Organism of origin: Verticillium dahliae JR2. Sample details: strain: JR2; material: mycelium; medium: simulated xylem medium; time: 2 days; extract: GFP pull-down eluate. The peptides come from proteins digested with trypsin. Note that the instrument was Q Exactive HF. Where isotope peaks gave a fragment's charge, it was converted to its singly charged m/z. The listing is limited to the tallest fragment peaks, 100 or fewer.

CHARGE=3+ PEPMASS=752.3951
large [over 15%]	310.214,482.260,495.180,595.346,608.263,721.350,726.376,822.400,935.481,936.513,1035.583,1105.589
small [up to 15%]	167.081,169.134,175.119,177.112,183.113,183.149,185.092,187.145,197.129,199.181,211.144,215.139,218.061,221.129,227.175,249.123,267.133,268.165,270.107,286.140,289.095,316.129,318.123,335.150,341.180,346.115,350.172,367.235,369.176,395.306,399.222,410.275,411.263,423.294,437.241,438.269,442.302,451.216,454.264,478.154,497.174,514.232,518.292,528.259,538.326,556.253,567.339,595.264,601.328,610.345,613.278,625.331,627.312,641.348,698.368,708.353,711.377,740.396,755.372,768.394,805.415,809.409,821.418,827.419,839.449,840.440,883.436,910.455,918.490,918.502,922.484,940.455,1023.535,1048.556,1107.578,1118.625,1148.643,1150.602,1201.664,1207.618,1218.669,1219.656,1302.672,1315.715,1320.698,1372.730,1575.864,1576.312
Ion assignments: 169.13 internal PV-CO | 175.12 y1 | 183.15 internal PI-CO | 187.15 internal IT-CO | 197.13 internal PV | 199.18 internal LI-CO | 211.14 internal PI | 215.14 internal IT | 218.06 internal C[Carbamidomethyl]G | 227.18 internal LI | 268.17 internal GPI | 270.11 b3 | 289.10 internal C[Carbamidomethyl]GA | 310.21 internal PVL | 318.12 y2-NH3 | 335.15 y2 | 341.18 a4 | 346.12 internal C[Carbamidomethyl]GAG | 369.18 b4 | 423.29 internal PVLI | 454.26 a5 | 478.15 y3-NH3 | 482.26 b5 | 495.18 y3 | 595.35 b6 | 601.33 y10-NH3 2+ | 608.26 y4 | 721.35 y5 | 755.37 b7 | 822.40 y6 | 883.44 b9 | 935.48 y7 | 940.46 b10 | 1048.56 y8 | 1105.59 y9 | 1150.60 b12 | 1207.62 b13 | 1218.67 y10 | 1302.67 b14-H2O | 1315.72 y11 | 1320.70 b14 | 1372.73 y12
Leading candidate: GDPVLIC[Carbamidomethyl]GAGPIGLITLLC[Carbamidomethyl]C[Carbamidomethyl]R
Assignment confidence: 99%
Theoretical neutral mass: 2254.1636 Da
Matched intensity: 67%
Cleavages seen: 17 of 20
Species: Verticillium dahliae
Measured neutral mass: 2254.163 Da
Peptide ends: one end was not made by the enzyme